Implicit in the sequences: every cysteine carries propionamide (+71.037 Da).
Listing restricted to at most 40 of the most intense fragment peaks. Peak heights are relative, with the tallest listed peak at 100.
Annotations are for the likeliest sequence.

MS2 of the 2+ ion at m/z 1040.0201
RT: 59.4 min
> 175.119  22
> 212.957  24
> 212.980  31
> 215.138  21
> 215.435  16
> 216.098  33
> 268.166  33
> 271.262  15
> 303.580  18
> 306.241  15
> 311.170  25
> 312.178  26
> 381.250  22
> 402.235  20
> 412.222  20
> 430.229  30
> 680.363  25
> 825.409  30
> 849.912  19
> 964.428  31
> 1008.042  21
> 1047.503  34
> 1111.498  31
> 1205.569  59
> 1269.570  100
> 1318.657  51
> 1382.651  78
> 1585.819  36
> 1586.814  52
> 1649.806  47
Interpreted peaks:
m/z 175.119: y1
m/z 312.178: y2
m/z 964.428: y8
m/z 1111.498: y9
m/z 1269.570: y11
m/z 1382.651: y12
m/z 1649.806: y15
m/z 825.409: y15^2
m/z 215.138: b2
m/z 430.229: b4
m/z 1047.503: y9-64
m/z 1205.569: y11-64
m/z 1318.657: y12-64
m/z 1585.819: y15-64
m/z 311.170: b3-18
m/z 412.222: b4-18
m/z 680.363: b7-17
m/z 402.235: a4
m/z 216.098: int TN
m/z 268.166: int PAV
m/z 381.250: int PAVI
m/z 1586.814: y15-64+i
Matches:
1) LTNTPAVISAFSTM(ox)MSVHR (0.50)
2) LTNTPAVISAFSTMM(ox)SVHR (0.40)
Same sequence; the site is what is uncertain.
Source protein: ATP synthase peripheral stalk subunit OSCP, mitochondrial (ATP5PO, P13621)
Location: 118-136
Observed mass: 2078.026 Da

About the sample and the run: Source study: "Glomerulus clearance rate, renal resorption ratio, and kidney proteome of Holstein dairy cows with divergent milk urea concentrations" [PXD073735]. The sample originates from Bos taurus. Sample conditions: strain: German Holstein; material: kidney cortex and medulla; medium: total mixed ration, 15% crude protein. Digestion protease: trypsin. The peptides were measured on Q Exactive HF.